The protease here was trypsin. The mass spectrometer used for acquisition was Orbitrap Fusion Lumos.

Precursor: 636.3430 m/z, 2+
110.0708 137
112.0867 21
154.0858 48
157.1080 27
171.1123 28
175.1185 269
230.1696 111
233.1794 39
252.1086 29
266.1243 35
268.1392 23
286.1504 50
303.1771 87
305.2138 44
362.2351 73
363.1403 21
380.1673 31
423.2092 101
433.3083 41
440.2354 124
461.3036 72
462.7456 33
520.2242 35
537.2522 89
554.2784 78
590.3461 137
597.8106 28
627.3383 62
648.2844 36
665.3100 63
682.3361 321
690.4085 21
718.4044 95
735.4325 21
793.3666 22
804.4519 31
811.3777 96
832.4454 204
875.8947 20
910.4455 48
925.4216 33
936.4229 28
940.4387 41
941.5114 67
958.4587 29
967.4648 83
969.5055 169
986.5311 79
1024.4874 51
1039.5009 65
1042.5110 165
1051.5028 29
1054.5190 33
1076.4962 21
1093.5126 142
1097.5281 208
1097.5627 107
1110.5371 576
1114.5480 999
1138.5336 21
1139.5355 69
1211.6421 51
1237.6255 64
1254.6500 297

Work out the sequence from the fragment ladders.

Precursor: m/z 636.3430; charge: 2+; neutral mass: 1270.671 Da.

In the y series, reading runs from the C-terminus and begins at water plus a proton (19.018):
y1 175.1185: +156.1007 = R
y2 303.1771: +128.0586 = Q
y3 440.2354: +137.0583 = H
y4 554.2784: +114.0430 = N
y5 682.3361: +128.0577 = Q
y6 811.3777: +129.0416 = E
y7 910.4455: +99.0678 = V
Step from the last y ion to MH+: 361.23 = G with the terminal +304.21

Stepping through the b ions from the N-terminus, beginning from a proton (1.007):
b1 362.2351: +361.2278 = G with the terminal +304.21
b2 461.3036: +99.0685 = V
b3 590.3461: +129.0425 = E
b4 718.4044: +128.0583 = Q
b5 832.4454: +114.0410 = N
b6 969.5055: +137.0601 = H
b7 1097.5627: +128.0572 = Q
Beyond the last b ion, up to the whole peptide (MH+, less water): 156.11 = R

The matched peptide is [TMTpro]-GVEQNHQR, calculated mass 1270.670 Da.

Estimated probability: 99%
Marked peaks: 110.0708 H immonium; 112.0867 R-NH3 immonium; 157.1080 y(1)-H2O; 175.1185 y(1); 286.1504 y(2)-NH3; 303.1771 y(2); 305.2138 cleaved tag; 362.2351 b(1); 380.1673 int. QNH; 423.2092 y(3)-NH3; 433.3083 a(2); 440.2354 y(3); 461.3036 b(2); 537.2522 y(4)-NH3; 554.2784 y(4); 590.3461 b(3); 627.3383 prec-H2O++; 665.3100 y(5)-NH3; 682.3361 y(5); 690.4085 a(4); 718.4044 b(4); 793.3666 y(6)-H2O; 804.4519 a(5); 811.3777 y(6); 832.4454 b(5); 910.4455 y(7); 941.5114 a(6); 969.5055 b(6); 1097.5627 b(7)